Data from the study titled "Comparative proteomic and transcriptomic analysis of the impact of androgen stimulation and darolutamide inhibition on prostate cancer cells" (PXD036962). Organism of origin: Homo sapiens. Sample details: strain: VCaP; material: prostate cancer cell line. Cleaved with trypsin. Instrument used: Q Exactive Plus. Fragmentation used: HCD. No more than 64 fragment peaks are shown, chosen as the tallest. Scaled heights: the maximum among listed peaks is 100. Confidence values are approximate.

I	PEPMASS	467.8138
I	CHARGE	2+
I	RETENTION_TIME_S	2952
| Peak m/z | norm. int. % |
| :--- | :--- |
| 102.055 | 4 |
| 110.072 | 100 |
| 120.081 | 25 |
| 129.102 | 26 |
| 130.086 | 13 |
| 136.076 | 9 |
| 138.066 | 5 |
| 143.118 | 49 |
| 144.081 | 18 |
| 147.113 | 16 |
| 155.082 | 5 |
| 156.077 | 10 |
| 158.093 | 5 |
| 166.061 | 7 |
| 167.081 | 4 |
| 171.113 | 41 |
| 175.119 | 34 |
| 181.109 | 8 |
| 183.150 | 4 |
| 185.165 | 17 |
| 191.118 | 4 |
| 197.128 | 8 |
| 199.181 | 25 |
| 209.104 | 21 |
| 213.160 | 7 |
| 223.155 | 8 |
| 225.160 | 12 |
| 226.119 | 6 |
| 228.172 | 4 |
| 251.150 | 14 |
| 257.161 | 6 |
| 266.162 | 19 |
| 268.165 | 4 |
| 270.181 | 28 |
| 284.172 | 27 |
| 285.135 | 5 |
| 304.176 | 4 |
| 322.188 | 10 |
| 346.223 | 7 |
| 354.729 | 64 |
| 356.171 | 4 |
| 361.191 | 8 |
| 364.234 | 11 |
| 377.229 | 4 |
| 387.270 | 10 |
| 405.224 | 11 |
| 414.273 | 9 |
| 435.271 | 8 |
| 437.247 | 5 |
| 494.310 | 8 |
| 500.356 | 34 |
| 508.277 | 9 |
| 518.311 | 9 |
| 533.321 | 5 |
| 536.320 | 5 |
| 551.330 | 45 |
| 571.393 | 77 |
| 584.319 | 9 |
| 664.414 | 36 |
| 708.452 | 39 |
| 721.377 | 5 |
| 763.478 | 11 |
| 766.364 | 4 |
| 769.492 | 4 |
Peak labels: 110.072 -> immonium H | 158.093 -> y1-NH3 | 175.119 -> y1 | 199.181 -> a2 | 257.161 -> y2-NH3 | 322.188 -> int. IHA | 346.223 -> b3-H2O | 354.729 -> y6++ | 364.234 -> b3 | 387.270 -> y3 | 435.271 -> b4 | 500.356 -> y4 | 571.393 -> y5 | 708.452 -> y6
Candidate sequences:
1) LIHAILVR: 99%
Chemical formula: C44H79N13O9
Precursor mass error: +0.7 ppm
Explained intensity: 41%
Bond coverage: 5 of 7
Species: Homo sapiens
Order not fixed by the main ion series: L6-V7